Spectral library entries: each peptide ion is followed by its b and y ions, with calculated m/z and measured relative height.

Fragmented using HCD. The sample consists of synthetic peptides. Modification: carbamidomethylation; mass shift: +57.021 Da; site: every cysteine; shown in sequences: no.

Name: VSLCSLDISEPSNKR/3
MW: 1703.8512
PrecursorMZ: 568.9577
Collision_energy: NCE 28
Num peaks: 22
175.119 5 y1
187.108 23 b2
300.192 2 b3
301.174 13 y5 2+
365.696 1 y6 2+
409.212 4 y7 2+
460.222 3 b4
465.754 8 y8 2+
523.267 8 y9 2+
579.809 11 y10 2+
601.342 32 y5
623.325 50 y11 2+
703.341 100 y12 2+
730.384 7 y6
759.883 84 y13 2+
775.365 6 b7
803.399 95 y14 2+
817.416 20 y7
930.500 7 y8
1045.527 8 y9
1158.611 2 y10
1245.643 3 y11

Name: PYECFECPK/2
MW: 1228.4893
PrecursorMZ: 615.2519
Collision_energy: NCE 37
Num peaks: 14
147.113 27 y1
244.166 100 y2
261.123 49 b2
390.166 24 b3
404.196 81 y3
420.673 1 y6 2+
533.239 27 y4
550.197 12 b4
680.307 27 y5
697.265 4 b5
826.308 5 b6
840.338 44 y6
969.380 51 y7
1132.444 39 y8

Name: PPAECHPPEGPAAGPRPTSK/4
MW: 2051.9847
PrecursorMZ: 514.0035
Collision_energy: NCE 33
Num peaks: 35
147.113 18 y1
195.113 2 b2
234.145 5 y2
335.193 1 y3
343.203 2 y6 2+
346.645 4 b6 2+
371.714 3 y7 2+
395.171 3 b7 2+
407.233 8 y8 2+
422.226 7 y13 3+
432.245 4 y4
454.577 47 y14 3+
491.277 10 y10 2+
500.264 5 y15 3+
519.788 15 y11 2+
536.729 3 b10 2+
553.607 10 y16 3+
555.223 3 b5
584.309 5 y12 2+
620.300 4 y18 3+
620.774 3 b12 2+
632.836 30 y13 2+
652.651 3 y19 3+
681.362 100 y14 2+
685.399 6 y6
692.282 10 b6
742.421 16 y7
749.892 9 y15 2+
789.335 4 b7
813.458 14 y8
829.907 4 y16 2+
884.495 6 y9
981.548 2 y10
1038.569 5 y11
1264.664 2 y13

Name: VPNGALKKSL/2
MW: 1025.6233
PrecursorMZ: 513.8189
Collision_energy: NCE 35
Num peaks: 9
132.102 21 y1
197.128 9 b2
219.134 21 y2
347.229 14 y3
404.756 10 b8 2+
415.758 12 y8 2+
464.285 100 y9 2+
716.466 17 y7
830.509 27 y8

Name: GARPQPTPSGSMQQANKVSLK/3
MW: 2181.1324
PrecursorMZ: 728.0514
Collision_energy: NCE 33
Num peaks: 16
147.113 60 y1
285.167 29 b3
347.229 62 y3
354.693 33 b7 2+
510.278 86 b5
518.762 44 b11 2+
688.435 26 y6
708.379 100 b7
759.472 51 y7
887.531 27 y8
892.464 33 b9
949.485 33 b10
949.494 33 y18 2+
1018.521 29 b20 2+
1036.517 88 b11
1295.616 27 b13

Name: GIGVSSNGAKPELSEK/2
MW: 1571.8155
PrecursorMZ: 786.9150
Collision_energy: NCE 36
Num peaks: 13
147.113 15 y1
171.113 24 b2
228.134 44 b3
363.187 21 y3
476.271 18 y4
623.817 12 y12 2+
701.862 7 y14 2+
702.367 100 y6
830.462 19 y7
958.520 13 y9
1072.563 13 y10
1159.595 18 y11
1246.627 31 y12

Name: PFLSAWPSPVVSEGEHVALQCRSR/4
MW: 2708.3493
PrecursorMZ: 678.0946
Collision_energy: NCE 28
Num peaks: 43
175.119 2 y1
245.128 33 b2
262.151 2 y2
358.213 15 b3
410.216 1 y6 2+
438.223 2 y11 3+
445.245 7 b4
445.735 1 y7 2+
481.237 1 y12 3+
495.269 2 y8 2+
510.248 5 y13 3+
516.282 23 b5
543.271 10 y14 3+
563.799 8 y9 2+
576.293 2 y15 3+
608.644 85 y16 3+
628.320 4 y10 2+
637.655 6 y17 3+
656.831 27 y11 2+
670.006 38 y18 3+
702.361 52 b6
706.341 1 y5
721.352 15 y12 2+
732.032 18 y19 3+
764.868 71 y13 2+
784.722 1 y21 3+
799.414 2 b7
814.402 73 y14 2+
816.742 1 b22 3+
819.425 1 y6
822.417 1 y22 3+
863.936 23 y15 2+
871.439 1 y23 3+
886.446 14 b8
890.463 1 y7
912.463 100 y16 2+
955.979 25 y17 2+
1004.505 43 y18 2+
1082.567 6 b10
1097.545 2 y19 2+
1176.579 1 y21 2+
1181.635 1 b11
1268.667 1 b12

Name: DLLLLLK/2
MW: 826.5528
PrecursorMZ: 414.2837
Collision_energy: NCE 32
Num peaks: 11
147.113 36 y1
229.118 52 b2
260.197 63 y2
300.228 1 y5 2+
342.202 14 b3
373.281 43 y3
455.286 2 b4
486.365 59 y4
568.370 1 b5
599.449 100 y5
712.533 2 y6

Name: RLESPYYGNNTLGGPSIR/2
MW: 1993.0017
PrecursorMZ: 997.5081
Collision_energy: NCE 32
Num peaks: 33
175.119 100 y1
270.192 12 b2
288.203 9 y2
399.235 73 b3
472.288 13 y4
486.267 36 b4
529.309 11 y5
586.331 21 y6
648.304 7 b11 2+
699.415 15 y7
746.383 19 b6
754.878 10 y14 2+
800.462 12 y8
909.446 25 b7
910.452 6 b17 2+
914.505 9 y9
966.468 18 b8
1028.548 6 y10
1080.511 14 b9
1085.570 26 y11
1194.554 10 b10
1248.633 16 y12
1295.601 12 b11
1408.686 20 b12
1411.696 6 y13
1465.707 18 b13
1508.749 32 y14
1522.729 21 b14
1595.781 44 y15
1706.813 6 b16
1724.824 13 y16
1819.897 12 b17
1837.908 15 y17

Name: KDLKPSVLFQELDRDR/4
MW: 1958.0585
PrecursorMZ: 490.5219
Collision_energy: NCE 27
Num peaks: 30
175.119 16 y1
223.627 8 y3 2+
243.158 1 b4 2+
244.129 3 b2
291.684 4 b5 2+
335.200 2 b6 2+
337.683 11 y5 2+
357.213 10 b3
360.181 3 y8 3+
384.734 8 b7 2+
397.875 9 y9 3+
402.204 7 y6 2+
441.276 7 b8 2+
446.247 4 y3
466.233 23 y7 2+
485.308 14 b4
492.260 35 y12 3+
514.811 3 b9 2+
534.958 11 y13 3+
539.767 100 y8 2+
572.653 7 y14 3+
595.656 5 b15 3+
596.309 100 y9 2+
610.995 69 y15 3+
643.361 5 b11 2+
645.844 26 y10 2+
689.360 23 y11 2+
737.886 66 y12 2+
768.461 4 b7
801.934 3 y13 2+

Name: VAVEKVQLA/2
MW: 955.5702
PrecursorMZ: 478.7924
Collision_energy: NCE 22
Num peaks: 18
171.113 65 b2
203.139 15 y2
270.181 12 b3
331.198 2 y3
377.727 9 b7 2+
393.740 40 y7 2+
399.224 7 b4
429.258 5 y8 2+
430.266 2 y4
434.269 25 b8 2+
527.319 2 b5
558.361 10 y5
626.387 4 b6
687.404 43 y6
754.446 29 b7
786.472 100 y7
857.509 32 y8
867.530 5 b8

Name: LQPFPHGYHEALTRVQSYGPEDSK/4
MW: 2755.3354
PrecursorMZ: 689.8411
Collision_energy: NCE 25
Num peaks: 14
147.113 2 y1
234.145 12 y2
242.150 45 b2
606.299 1 y16 3+
725.347 6 y19 3+
757.698 61 y20 3+
775.894 3 y14 2+
806.721 5 y21 3+
839.072 100 y22 3+
840.415 20 y15 2+
908.945 4 y16 2+
1018.987 6 y18 2+
1087.517 3 y19 2+
1136.043 9 y20 2+